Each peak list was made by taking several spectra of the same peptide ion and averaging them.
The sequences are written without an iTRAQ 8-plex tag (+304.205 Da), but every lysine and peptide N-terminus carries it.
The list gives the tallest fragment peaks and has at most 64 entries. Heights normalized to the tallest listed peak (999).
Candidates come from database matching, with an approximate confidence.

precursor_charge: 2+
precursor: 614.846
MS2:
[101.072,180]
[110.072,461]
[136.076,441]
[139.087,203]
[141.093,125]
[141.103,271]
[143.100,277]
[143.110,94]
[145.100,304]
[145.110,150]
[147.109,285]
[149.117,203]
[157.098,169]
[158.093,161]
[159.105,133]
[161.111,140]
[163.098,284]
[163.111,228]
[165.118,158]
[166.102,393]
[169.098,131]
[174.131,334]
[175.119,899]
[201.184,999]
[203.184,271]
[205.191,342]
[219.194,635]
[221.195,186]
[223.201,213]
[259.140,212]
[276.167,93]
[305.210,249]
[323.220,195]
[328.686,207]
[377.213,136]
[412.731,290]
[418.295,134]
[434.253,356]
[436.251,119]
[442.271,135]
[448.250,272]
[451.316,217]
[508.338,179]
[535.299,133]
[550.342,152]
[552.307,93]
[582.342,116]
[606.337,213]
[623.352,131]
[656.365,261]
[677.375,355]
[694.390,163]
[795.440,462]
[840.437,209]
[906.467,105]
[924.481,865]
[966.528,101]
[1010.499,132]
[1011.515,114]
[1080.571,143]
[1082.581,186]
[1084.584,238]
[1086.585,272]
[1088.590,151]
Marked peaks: y1 175.12, y2 276.17, y4 552.31, y5 623.35, y6 694.39, y7 795.44, b1 434.25, b2 535.30, b3 606.34, b4 677.38, b5 840.44, y1-NH3 158.09, y2-NH3 259.14, imm. Y 136.08, tag ion 305.21
Match: ETAAYLTR (0.99)
Mods: only the fixed ones
Elemental formula: C47[13C]7H89N14[15N]O17
Cleavages seen: 7 of 7
Source protein: DNA repair protein RadA (radA, P24554)
Position in protein: 199-206
Species: Escherichia coli

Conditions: Organism of origin: Escherichia coli. Fragmentation method: HCD.